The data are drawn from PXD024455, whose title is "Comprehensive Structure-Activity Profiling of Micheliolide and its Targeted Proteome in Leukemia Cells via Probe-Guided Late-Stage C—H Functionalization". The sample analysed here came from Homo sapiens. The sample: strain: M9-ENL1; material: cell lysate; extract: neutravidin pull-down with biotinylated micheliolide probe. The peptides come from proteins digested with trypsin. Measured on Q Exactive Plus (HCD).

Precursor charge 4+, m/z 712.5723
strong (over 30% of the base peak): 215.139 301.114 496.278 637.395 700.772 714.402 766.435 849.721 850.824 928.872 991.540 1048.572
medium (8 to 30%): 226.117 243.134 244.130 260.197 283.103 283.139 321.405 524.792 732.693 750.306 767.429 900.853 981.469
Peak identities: 260.197 -> y2+, 637.395 -> y5+, 766.435 -> y6+, 991.540 -> y8+, 496.278 -> y8++, 1048.572 -> y9+, 524.792 -> y9++, 849.721 -> y22+++, 301.114 -> b3+, 850.824 -> b15++, 928.872 -> b17++, 283.103 -> b3-H2O+, 215.139 -> internal-TL, 226.117 -> internal-QP, 283.139 -> internal-GQP
Possible sequences:
1) DGQPC(cam)M(ox)DHDRQTGEGVGPQEYTLLK: 0.90
Elemental formula: C117H183N35O44S2; Monoisotopic mass: 2846.2600 Da; Mass error: +0.0 ppm; Intensity explained: 68%; Cleavages seen: 7 of 24; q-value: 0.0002; Source protein: Leucine--tRNA ligase, cytoplasmic (LARS1, Q9P2J5); Position in protein: 244-268; Precursor neutral mass: 2846.260 Da; Order not shown by the fragments: D1-Q3, P4-G15, P18-Q19, Y21-L23, L24-K25